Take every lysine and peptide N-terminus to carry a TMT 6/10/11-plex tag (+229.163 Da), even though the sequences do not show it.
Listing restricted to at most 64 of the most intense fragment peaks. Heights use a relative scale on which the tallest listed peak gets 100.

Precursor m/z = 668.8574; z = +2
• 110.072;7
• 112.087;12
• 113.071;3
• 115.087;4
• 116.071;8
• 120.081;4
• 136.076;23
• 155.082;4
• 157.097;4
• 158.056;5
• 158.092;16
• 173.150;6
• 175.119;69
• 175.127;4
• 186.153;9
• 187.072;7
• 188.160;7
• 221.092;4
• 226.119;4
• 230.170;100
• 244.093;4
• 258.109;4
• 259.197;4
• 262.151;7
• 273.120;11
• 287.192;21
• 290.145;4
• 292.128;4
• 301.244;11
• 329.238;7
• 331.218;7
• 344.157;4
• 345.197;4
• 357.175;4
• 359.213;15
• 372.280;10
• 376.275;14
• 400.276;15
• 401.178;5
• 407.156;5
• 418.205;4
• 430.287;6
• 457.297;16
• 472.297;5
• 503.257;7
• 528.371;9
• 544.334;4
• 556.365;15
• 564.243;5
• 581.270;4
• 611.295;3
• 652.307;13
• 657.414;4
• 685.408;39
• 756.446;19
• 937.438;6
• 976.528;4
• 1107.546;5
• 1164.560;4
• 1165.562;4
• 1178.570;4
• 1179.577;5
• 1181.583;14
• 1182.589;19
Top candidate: GLGVEAYGADR
Estimated probability: 99%
Modifications: only the fixed ones | Formula: C55[13C]4H94N15[15N]O19 | Calculated mass: 1335.6986 Da | Precursor mass error: +1.3 ppm | Explained intensity: 68% | Bond coverage: 10 of 10 | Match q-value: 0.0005 | Source protein: Pyruvate dehydrogenase E1 component subunit alpha (KIW84_043797, A0A9D5AV12) | Location: 377-387 | Order taken from the database: none
Fragment ions: 230.170 (cleaved tag), 175.119 (y1), 685.408 (b5), 136.076 (imm(Y)), 287.192 (b1), 756.446 (b6), 457.297 (b3), 158.092 (y1-NH3), 400.276 (b2), 556.365 (b4), 652.307 (y6), 112.087 (imm(R-NH3)), 273.120 (y2-NH3), 372.280 (a2), 528.371 (a4), 187.072 (internal-AD), 937.438 (y9), 401.178 (y4-NH3), 564.243 (y5-NH3), 407.156 (internal-YGAD), 657.414 (a5), 244.093 (internal-GAD), 292.128 (internal-AYG), 221.092 (internal-YG), 976.528 (b8), 157.097 (internal-GV), 290.145 (y2), 418.205 (y4), 581.270 (y5), 259.197 (a1), 344.157 (y3-NH3), 357.175 (internal-GVEA)

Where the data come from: The biological material was derived from Lathyrus oleraceus subsp. oleraceus. Conditions of this sample: material: seed protein isolate. Proteolysis: trypsin. Precursors were fragmented using HCD; instrument: Q Exactive.